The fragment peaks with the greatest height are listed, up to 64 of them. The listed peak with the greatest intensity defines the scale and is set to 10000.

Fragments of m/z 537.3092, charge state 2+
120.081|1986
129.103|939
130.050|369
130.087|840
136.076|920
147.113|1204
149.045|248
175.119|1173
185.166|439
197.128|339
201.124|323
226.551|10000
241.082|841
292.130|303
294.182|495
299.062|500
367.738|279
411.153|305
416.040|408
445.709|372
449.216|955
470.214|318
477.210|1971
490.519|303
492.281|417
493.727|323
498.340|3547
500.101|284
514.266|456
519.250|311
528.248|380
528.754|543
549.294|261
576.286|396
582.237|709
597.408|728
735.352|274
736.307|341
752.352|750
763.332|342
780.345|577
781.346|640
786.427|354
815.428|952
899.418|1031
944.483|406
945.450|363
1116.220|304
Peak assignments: 175.119 = y1, 498.340 = y4, 597.408 = y5, 367.738 = y6++, 477.210 = b4, 197.128 = a2, 449.216 = a4
Candidates, best first:
* [-17.0265]-QIDHVPLIR | 99%
Chemical formula: C49H80N14O13
Calculated monoisotopic mass: 1072.6029 Da
Precursor mass error: +0.9 ppm
Explained intensity: 22%
Bond coverage: 4 of 8
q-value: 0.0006
Protein: Clathrin heavy chain (FOMPIDRAFT_98027, S8FRR9)
Measured neutral mass: 1072.604 Da

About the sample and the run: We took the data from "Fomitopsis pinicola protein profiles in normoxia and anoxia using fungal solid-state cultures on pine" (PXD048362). Sample organism: Fomitopsis pinicola. Proteolysis was carried out with trypsin. The data come from Orbitrap Exploris 480.